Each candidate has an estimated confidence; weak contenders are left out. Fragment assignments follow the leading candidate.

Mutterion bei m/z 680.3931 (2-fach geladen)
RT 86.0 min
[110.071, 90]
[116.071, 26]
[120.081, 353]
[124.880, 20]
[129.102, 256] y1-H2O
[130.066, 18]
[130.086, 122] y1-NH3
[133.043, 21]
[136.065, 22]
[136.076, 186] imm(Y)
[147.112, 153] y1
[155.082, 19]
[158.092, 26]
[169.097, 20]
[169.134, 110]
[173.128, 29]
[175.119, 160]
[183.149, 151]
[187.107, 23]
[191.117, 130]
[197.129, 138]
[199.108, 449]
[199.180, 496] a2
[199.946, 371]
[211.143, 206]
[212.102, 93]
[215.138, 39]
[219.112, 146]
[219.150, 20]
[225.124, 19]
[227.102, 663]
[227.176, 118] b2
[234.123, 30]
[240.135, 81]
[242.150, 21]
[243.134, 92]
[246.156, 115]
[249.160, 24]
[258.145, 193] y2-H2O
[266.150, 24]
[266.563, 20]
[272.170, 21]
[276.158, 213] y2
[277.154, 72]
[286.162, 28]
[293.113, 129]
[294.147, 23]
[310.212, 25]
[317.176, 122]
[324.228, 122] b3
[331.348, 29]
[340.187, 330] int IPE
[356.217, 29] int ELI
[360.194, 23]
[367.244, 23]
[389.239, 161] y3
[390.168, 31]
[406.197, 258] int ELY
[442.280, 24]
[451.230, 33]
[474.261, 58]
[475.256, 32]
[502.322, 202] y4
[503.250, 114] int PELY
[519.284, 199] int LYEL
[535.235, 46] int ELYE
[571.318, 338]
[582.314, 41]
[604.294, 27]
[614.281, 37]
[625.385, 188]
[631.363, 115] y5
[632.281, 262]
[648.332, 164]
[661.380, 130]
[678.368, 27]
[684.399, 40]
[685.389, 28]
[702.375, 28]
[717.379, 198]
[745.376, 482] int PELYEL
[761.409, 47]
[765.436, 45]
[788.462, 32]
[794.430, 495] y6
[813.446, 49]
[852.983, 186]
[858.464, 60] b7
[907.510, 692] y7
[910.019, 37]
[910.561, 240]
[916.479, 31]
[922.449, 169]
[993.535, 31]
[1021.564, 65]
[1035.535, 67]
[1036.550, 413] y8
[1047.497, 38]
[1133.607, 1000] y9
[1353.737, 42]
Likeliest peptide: IIPELYELIEK (99%)
Mods: none; Precursor mass error: +1.4 ppm; Share of listed intensity explained: 48%; Bond coverage: 9 of 10; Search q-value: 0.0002; Organism: Apis mellifera; Measured neutral mass: 1358.772 Da

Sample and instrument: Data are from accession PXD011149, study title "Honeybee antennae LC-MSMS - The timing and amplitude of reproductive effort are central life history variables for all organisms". Material from Apis mellifera was analysed. Protease for the digest: trypsin. The instrument in this experiment was Q Exactive.